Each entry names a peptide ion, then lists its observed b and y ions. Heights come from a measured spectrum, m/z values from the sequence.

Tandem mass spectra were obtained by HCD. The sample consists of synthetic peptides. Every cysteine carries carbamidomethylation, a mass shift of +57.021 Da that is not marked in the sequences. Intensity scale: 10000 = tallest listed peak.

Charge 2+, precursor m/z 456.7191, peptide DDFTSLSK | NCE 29
682.38: 10000 (y6+)
535.31: 9932 (y5+)
231.06: 5312 (b2+)
434.26: 5269 (y4+)
234.14: 3433 (y2+)
147.11: 1307 (y1+)
347.23: 1266 (y3+)
341.69: 1136 (y6++)
797.40: 662 (y7+)
378.13: 611 (b3+)
479.18: 250 (b4+)
268.16: 63 (y5++)
399.21: 50 (y7++)

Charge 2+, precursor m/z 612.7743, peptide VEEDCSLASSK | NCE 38
229.12: 10000 (b2+)
392.21: 9521 (y4+)
321.18: 8809 (y3+)
996.43: 5840 (y9+)
867.39: 5254 (y8+)
592.33: 5083 (y6+)
752.36: 4592 (y7+)
234.14: 3630 (y2+)
147.11: 3552 (y1+)
505.30: 3413 (y5+)
1125.47: 2358 (y10+)
358.16: 579 (b3+)
473.19: 449 (b4+)

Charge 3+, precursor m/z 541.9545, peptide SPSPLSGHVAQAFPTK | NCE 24
676.87: 10000 (y13++)
720.39: 8574 (y14++)
185.09: 4304 (b2+)
762.41: 2003 (y7+)
628.34: 1659 (y12++)
272.12: 1636 (b3+)
571.80: 1544 (y11++)
345.21: 1272 (y3+)
382.19: 864 (b8++)
691.38: 723 (y6+)
861.48: 712 (y8+)
431.72: 649 (b9++)
768.91: 564 (y15++)
563.32: 491 (y5+)
492.28: 452 (y4+)
467.24: 420 (b10++)
528.29: 323 (y10++)
566.79: 316 (b12++)
1142.60: 300 (y11+)
531.27: 255 (b11++)
147.11: 247 (y1+)
431.25: 190 (y8++)
640.33: 166 (b13++)
1055.56: 136 (y10+)
626.31: 86 (b7+)
248.16: 80 (y2+)
499.77: 69 (y9++)
381.71: 52 (y7++)
998.54: 51 (y9+)
369.18: 44 (b4+)

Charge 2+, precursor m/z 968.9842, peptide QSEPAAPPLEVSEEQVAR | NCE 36
1353.70: 10000 (y12+)
677.35: 5493 (y12++)
1256.65: 2744 (y11+)
917.47: 1799 (y8+)
818.40: 1793 (y7+)
1046.51: 1472 (y9+)
1592.83: 1456 (y15+)
345.14: 1437 (b3+)
602.33: 1210 (y5+)
216.10: 1160 (b2+)
1424.74: 1120 (y13+)
473.28: 1100 (y4+)
628.83: 870 (y11++)
1159.60: 862 (y10+)
175.12: 836 (y1+)
731.37: 407 (y6+)
246.16: 404 (y2+)
584.27: 333 (b6+)
1495.78: 322 (y14+)
513.23: 271 (b5+)
345.22: 216 (y3+)
442.19: 138 (b4+)

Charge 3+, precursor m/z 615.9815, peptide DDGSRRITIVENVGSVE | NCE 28
800.40: 10000 (b7+)
800.41: 10000 (b15++)
678.85: 6035 (b12++)
148.06: 5898 (y1+)
849.94: 5117 (b16++)
756.89: 4128 (b14++)
247.13: 2405 (y2+)
728.38: 2383 (b13++)
621.83: 1239 (b11++)
557.30: 481 (b10++)
391.18: 226 (y4+)
334.16: 208 (y3+)

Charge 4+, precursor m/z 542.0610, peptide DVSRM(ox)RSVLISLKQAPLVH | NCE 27
156.08: 10000 (y1+)
687.38: 4236 (b12++)
751.43: 3245 (b13++)
465.28: 2920 (y4+)
630.84: 2001 (b11++)
670.72: 1777 (b18+++)
664.38: 1746 (y6+)
536.32: 1694 (y5+)
543.98: 1309 (b14+++)
567.65: 1100 (b15+++)
255.15: 818 (y2+)
637.70: 692 (b17+++)
587.32: 591 (b10++)
233.14: 523 (y4++)
396.74: 406 (y7++)
368.23: 271 (y3+)
215.10: 237 (b2+)

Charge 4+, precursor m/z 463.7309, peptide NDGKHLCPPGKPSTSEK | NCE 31
514.27: 10000 (y10++)
648.32: 6948 (y6+)
324.66: 5435 (y6++)
579.96: 5117 (y16+++)
465.75: 4861 (y9++)
541.62: 4763 (y15+++)
147.11: 2798 (y1+)
594.29: 2705 (y11++)
479.91: 2214 (y13+++)
551.27: 2068 (y5+)
719.36: 1768 (y13++)
538.75: 1555 (b10++)
602.80: 1460 (b11++)
552.25: 1299 (b5+)
665.34: 1252 (b6+)
343.19: 1200 (y10+++)
230.08: 1089 (b2+)
434.22: 1087 (y12+++)
930.49: 1060 (y9+)
413.19: 958 (b7++)
434.55: 835 (b12+++)
276.16: 648 (y2+)

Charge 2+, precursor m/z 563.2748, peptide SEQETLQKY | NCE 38
310.18: 10000 (y2+)
217.08: 7485 (b2+)
182.08: 2144 (y1+)
345.14: 1689 (b3+)
438.23: 1595 (y3+)
652.37: 1090 (y5+)
551.32: 834 (y4+)
781.41: 787 (y6+)
909.47: 562 (y7+)
474.18: 442 (b4+)
575.23: 264 (b5+)
326.69: 124 (y5++)
276.16: 77 (y4++)
688.31: 54 (b6+)
1038.51: 38 (y8+)

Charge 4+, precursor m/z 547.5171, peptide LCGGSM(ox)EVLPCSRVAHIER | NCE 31
612.82: 10000 (y10++)
669.36: 3826 (y11++)
718.89: 1268 (y12++)
408.88: 1266 (y10+++)
751.27: 1127 (b7+)
783.41: 898 (y13++)
274.12: 563 (b2+)
850.34: 454 (b8+)
175.12: 346 (y1+)
691.99: 326 (y18+++)
564.29: 305 (y9++)
446.58: 276 (y11+++)
622.23: 271 (b6+)
638.65: 149 (y17+++)
475.20: 146 (b5+)
484.28: 137 (y8++)
571.62: 113 (y14+++)
417.25: 75 (y3+)
554.30: 70 (y4+)
600.63: 70 (y15+++)
928.96: 61 (y16++)
856.93: 60 (y14++)
277.66: 57 (y4++)
388.16: 46 (b4+)
625.34: 46 (y5+)
331.14: 42 (b3+)
304.16: 31 (y2+)

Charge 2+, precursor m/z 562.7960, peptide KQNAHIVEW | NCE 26
460.75: 10000 (b8++)
791.45: 5815 (b7+)
692.38: 3015 (b6+)
920.49: 2661 (b8+)
205.10: 2378 (y1+)
396.23: 2219 (b7++)
579.30: 2080 (b5+)
334.14: 1997 (y2+)
346.70: 1493 (b6++)
433.21: 754 (y3+)
996.49: 604 (y8+)
683.35: 514 (y5+)
290.15: 468 (b5++)
868.43: 414 (y7+)
442.24: 346 (b4+)
546.29: 305 (y4+)
754.39: 145 (y6+)
257.16: 87 (b2+)
371.20: 84 (b3+)
498.75: 44 (y8++)